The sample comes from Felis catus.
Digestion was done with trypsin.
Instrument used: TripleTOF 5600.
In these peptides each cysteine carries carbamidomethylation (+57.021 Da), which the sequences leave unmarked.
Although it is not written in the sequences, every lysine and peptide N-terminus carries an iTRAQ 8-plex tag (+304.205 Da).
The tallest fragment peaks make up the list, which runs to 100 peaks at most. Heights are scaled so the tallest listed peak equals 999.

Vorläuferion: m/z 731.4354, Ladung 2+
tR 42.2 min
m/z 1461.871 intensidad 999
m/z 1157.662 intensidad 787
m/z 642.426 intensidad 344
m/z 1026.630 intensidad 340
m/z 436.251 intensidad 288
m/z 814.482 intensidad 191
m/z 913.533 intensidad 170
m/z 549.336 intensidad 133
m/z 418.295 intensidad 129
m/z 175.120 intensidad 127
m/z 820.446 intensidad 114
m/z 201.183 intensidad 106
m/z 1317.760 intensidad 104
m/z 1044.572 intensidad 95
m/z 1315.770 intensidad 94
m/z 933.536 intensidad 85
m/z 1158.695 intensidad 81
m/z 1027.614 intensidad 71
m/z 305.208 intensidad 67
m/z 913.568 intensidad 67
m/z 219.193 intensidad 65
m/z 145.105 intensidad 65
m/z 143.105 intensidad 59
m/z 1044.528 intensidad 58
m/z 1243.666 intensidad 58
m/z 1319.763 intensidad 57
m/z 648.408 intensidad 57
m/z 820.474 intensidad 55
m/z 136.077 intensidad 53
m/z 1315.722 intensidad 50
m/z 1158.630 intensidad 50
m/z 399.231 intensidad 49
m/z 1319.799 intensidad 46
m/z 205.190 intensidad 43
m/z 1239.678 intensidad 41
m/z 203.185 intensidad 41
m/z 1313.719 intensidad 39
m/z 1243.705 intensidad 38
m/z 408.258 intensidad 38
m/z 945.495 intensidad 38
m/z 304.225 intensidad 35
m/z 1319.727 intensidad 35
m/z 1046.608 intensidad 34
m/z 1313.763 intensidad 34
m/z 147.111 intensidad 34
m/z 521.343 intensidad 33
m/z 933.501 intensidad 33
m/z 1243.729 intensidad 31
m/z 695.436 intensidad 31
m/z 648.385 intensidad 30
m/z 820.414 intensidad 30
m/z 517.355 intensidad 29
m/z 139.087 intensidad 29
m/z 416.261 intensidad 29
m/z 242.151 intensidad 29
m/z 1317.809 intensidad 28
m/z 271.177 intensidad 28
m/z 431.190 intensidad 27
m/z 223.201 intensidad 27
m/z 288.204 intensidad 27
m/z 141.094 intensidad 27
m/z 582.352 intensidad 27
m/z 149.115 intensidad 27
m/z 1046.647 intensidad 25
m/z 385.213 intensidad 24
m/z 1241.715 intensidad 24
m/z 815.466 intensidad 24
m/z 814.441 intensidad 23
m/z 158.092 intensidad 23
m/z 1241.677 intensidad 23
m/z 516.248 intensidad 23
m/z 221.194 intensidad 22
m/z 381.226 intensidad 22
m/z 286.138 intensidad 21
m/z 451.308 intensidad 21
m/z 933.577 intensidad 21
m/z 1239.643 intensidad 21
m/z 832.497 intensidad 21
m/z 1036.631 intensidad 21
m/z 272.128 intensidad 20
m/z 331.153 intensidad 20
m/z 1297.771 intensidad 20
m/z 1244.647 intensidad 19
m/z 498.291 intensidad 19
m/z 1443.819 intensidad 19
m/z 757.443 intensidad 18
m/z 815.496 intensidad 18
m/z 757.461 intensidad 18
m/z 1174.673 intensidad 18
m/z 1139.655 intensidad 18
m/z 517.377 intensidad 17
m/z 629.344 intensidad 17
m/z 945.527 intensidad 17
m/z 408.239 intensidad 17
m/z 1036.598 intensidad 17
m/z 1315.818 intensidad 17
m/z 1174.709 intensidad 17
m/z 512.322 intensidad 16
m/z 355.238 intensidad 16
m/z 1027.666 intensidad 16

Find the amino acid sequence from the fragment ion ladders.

At charge 2+, a precursor m/z of 731.4354 gives a neutral mass of 1460.856 Da.

Reading the y ions from the C-terminus, with water plus a proton (19.018) as the start:
y1 175.120: +156.102 = R
y2 288.204: +113.084 = L/I
y3 416.261: +128.057 = Q
y5 642.426: +226.165 = possibly L/I + L/I
y6 757.461: +115.035 = D
y7 814.482: +57.021 = G
y8 913.533: +99.051 = V
y9 1026.630: +113.097 = L/I
Final y -> MH+: 435.23 = M with the terminal +304.21

The b series goes from the N-terminus, and its starting value is a proton (1.007):
b1 436.251: +435.244 = M with the terminal +304.21
b2 549.336: +113.085 = L/I
b3 648.408: +99.072 = V
b5 820.446: +172.038 = a gap that may be D + G (this step gives no order)
b6 933.536: +113.090 = L/I
b7 1046.608: +113.072 = L/I
b8 1174.673: +128.065 = Q
Interval from the last b ion to the full peptide (MH+ less H2O): 269.18 = a gap that may be L/I + R (this step gives no order)

Matched to MLVGDIIQIR, 1460.869 Da calc. The ladders do not distinguish L from I.

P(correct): 99%
Peak assignments:
175.120,y1
288.204,y2
416.261,y3
642.426,y5
757.461,y6
814.482,y7
913.533,y8
1026.630,y9
436.251,b1
549.336,b2
648.408,b3
820.446,b5
933.536,b6
1046.608,b7
1174.673,b8
158.092,y1-NH3
271.177,y2-NH3
399.231,y3-NH3
512.322,y4-NH3
1157.662,b8-NH3
408.258,a1
521.343,a2
1461.871,parent
242.151,internal IQ
286.138,internal GDI